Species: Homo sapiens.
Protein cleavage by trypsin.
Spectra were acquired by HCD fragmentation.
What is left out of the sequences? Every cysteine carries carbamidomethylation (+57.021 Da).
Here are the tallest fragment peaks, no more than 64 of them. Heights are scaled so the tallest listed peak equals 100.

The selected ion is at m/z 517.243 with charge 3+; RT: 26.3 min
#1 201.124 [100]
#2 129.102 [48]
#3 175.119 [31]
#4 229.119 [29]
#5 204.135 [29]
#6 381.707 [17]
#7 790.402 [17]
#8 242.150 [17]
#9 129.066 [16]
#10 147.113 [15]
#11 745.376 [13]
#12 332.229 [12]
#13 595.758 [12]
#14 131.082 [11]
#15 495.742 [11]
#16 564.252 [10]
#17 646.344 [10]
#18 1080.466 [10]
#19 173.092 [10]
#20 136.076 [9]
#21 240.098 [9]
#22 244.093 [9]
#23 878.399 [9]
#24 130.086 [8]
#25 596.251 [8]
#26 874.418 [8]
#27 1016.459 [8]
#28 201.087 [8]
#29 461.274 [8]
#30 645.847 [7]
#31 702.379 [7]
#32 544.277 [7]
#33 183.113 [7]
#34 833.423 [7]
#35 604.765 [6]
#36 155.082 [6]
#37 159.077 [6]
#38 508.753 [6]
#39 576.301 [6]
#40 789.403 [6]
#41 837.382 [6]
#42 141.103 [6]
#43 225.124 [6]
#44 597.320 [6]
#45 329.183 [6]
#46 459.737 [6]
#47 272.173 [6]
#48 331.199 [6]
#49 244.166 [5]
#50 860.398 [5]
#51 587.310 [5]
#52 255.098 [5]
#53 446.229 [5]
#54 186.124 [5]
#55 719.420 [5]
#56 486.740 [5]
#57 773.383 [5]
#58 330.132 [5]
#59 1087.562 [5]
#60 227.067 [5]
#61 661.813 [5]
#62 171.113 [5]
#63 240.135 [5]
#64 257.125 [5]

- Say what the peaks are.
  y1-H2O 129.102, y1-NH3 130.086, y1 147.113, y2-H2O 186.124, a2 201.124, y2 204.135, b2 229.119, y3 332.229, y4 461.274, y5 576.301, y10-H2O 2+ 595.758, y10-NH3 2+ 596.251, y10 2+ 604.765, y7-CH4SO 773.383, y7 837.382, y9-CH4SO 1016.459, y9 1080.466

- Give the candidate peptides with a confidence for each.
  1. DLIQDQNM(+15.99)DEKGK: 0.99

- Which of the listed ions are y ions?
  y1, y2, y3, y4, y5, y7, y9 and y10.

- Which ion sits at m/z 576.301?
  At m/z 576.301: y5, corresponding to the last 5 residues (DEKGK), charge 1+.

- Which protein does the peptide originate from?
  Pinin (PNN, Q9H307), residues 127 to 139.